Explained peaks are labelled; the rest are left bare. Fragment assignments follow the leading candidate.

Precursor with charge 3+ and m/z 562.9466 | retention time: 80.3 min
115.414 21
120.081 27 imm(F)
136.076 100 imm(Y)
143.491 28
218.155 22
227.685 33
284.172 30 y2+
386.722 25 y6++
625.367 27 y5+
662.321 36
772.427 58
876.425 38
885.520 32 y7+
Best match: YNEMTYIFDLLHK
Conf.: 90%
Next best: none found
Formula: C79H115N17O22S
Precursor mass error: +3.3 ppm
Matched intensity: 50%
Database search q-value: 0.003
Protein match: Spatacsin (SPG11, Q96JI7)
Taxon: Homo sapiens
Observed mass: 1685.818 Da
Order not shown by the fragments: Y1-Y6, D9-L11, H12-K13

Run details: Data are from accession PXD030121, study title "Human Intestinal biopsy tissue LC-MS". Taxon: Homo sapiens. Sample conditions: material: colon biopsy tissue; clinical group: severe ulcerative colitis; treatment: none (no infliximab history). Proteolysis: trypsin. Measured on Orbitrap Exploris 480 (HCD).